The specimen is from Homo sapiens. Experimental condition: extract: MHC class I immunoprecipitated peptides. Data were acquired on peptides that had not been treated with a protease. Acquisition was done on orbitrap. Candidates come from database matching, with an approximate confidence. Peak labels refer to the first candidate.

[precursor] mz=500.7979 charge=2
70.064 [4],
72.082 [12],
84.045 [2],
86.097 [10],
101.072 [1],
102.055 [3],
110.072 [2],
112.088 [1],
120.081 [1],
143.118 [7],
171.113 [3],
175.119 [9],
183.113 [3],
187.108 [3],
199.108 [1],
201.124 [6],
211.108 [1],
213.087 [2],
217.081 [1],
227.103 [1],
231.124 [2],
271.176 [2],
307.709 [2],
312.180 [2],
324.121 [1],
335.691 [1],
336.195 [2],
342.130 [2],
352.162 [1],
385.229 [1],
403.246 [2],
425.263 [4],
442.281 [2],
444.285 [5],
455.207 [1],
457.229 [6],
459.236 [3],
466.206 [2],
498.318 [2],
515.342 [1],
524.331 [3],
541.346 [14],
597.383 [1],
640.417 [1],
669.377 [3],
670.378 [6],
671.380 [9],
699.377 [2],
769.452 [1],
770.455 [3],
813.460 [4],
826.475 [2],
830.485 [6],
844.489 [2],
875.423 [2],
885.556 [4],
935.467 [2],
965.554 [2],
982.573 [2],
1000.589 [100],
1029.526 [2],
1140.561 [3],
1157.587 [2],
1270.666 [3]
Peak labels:
- 72.082: V immonium
- 84.045: E-18 immonium
- 86.097: L/I immonium
- 102.055: E immonium
- 112.088: R-17 immonium
- 143.118: a2
- 171.113: b2
- 175.119: y1
- 307.709: y5^2
- 385.229: y3-17
- 498.318: y4-17
- 515.342: y4
- 597.383: y5-17
- 670.378: b7
- 813.460: y7-17
- 826.475: b8
- 830.485: y7
- 1000.589: prec
Sequences that fit: {"GISEVLARR": "99%"}
Modified residues: none | Molecular formula: C42H77N15O13 | Calculated monoisotopic mass: 999.5825 Da | Mass error: -1.3 ppm | Bonds covered: 5 of 8 | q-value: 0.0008 | Protein match: Mitofusin-2 (MFN2, O95140) | Location: 87-95 | Measured neutral mass: 999.581 Da | Stretches of unproven order: G1-I2, S3-E4, L6-A7